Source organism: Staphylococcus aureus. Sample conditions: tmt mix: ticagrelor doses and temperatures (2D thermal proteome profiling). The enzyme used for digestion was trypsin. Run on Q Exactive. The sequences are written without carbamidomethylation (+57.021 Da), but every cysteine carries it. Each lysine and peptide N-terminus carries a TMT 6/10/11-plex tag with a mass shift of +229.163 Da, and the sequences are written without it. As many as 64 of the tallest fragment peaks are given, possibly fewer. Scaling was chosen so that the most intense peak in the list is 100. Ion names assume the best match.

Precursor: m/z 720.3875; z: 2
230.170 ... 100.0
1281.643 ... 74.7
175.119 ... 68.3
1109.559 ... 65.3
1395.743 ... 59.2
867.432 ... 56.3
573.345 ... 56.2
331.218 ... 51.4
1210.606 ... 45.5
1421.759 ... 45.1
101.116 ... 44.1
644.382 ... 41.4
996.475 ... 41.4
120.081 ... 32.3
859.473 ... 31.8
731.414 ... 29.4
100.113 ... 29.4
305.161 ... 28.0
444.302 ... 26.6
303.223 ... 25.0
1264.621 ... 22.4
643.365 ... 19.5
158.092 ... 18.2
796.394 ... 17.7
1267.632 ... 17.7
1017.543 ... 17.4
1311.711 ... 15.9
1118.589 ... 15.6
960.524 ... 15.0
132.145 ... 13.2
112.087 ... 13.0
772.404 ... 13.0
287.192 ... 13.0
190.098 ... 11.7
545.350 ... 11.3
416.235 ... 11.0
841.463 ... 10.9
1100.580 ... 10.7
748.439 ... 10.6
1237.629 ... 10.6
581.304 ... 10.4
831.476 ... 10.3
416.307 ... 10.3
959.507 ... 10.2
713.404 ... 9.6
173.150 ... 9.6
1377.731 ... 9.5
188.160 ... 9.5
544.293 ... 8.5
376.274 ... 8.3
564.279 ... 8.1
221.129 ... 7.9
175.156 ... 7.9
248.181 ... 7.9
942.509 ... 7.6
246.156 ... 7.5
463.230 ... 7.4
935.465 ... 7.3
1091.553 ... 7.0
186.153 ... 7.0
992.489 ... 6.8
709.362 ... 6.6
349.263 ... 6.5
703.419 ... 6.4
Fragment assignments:
112.087 → imm(R-NH3)
120.081 → imm(F)
158.092 → y1-NH3
175.119 → y1
230.170 → whole tag
303.223 → a1
305.161 → y2-NH3
331.218 → b1
416.307 → a2
444.302 → b2
463.230 → y4-NH3
545.350 → a3
564.279 → y5-NH3
573.345 → b3
581.304 → y5
644.382 → b4
703.419 → a5
709.362 → y6
713.404 → b5-H2O
731.414 → b5
796.394 → y7
831.476 → a6
841.463 → b6-H2O
859.473 → b6
867.432 → y8
942.509 → b7-H2O
960.524 → b7
996.475 → y9
1017.543 → b8
1091.553 → y10-H2O
1100.580 → b9-H2O
1109.559 → y10
1118.589 → b9
Likeliest peptide: TLEASQTGTFR
Conf.: very strong
Alternative assignments: none close
Modifications: only the fixed ones
Calculated monoisotopic mass: 1438.7619 Da
Precursor error: -1.0 ppm
Share of listed intensity explained: 60%
Source protein: Probable quinol oxidase subunit 2 (qoxA, Q99V36)
Precursor neutral mass: 1438.760 Da
Peptide ends: one end was not made by the enzyme
Residues the ladder does not order: none